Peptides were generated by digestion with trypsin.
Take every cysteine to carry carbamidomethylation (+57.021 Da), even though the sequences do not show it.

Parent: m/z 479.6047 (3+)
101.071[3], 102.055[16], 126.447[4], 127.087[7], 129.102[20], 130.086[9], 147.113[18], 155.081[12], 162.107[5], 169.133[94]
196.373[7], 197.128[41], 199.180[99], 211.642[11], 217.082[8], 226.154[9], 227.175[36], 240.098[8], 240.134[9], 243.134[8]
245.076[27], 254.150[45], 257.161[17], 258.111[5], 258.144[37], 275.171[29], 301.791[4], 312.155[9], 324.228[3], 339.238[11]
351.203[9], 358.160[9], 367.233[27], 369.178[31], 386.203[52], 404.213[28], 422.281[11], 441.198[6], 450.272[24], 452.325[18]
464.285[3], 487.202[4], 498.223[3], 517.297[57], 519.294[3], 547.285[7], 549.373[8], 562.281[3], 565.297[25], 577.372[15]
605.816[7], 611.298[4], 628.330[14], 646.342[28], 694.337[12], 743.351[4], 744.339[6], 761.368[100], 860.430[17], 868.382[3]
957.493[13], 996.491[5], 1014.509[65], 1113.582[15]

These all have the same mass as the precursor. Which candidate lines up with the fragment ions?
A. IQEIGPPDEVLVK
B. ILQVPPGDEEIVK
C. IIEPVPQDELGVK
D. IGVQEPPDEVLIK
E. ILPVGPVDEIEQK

It's E: ILPVGPVDEIEQK. Totals of matched b and y ions: 1 for A, 3 for B, 3 for C, 1 for D and 14 for E.

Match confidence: almost certain, 99%
What each peak is: 101.07 (imm(Q)), 102.06 (imm(E)), 127.09 (int GP-CO), 129.10 (y1-H2O+), 130.09 (y1-NH3+), 147.11 (y1+), 155.08 (int GP), 169.13 (int PV-CO), 197.13 (int PV), 199.18 (a2+), 217.08 (int DE-CO), 227.18 (b2+), 240.10 (int EQ-H2O), 243.13 (int EI), 245.08 (int DE), 254.15 (int PVG), 257.16 (y2-H2O+), 258.11 (int EQ), 258.14 (y2-NH3+), 275.17 (y2+), 312.16 (int PVD), 324.23 (b3+), 351.20 (int PVGP), 358.16 (int DEI), 367.23 (int LPVG), 369.18 (int GPVD), 386.20 (y3-H2O+), 404.21 (y3+), 441.20 (int PVDE), 450.27 (int PVGPV), 487.20 (int DEIE), 517.30 (y4+), 549.37 (a6+), 565.30 (int PVGPVD), 577.37 (b6+), 605.82 (y11++), 628.33 (y5-H2O+), 646.34 (y5+), 743.35 (y6-H2O+), 744.34 (y6-NH3+), 761.37 (y6+), 860.43 (y7+), 957.49 (y8+), 996.49 (y9-H2O+), 1014.51 (y9+), 1113.58 (y10+)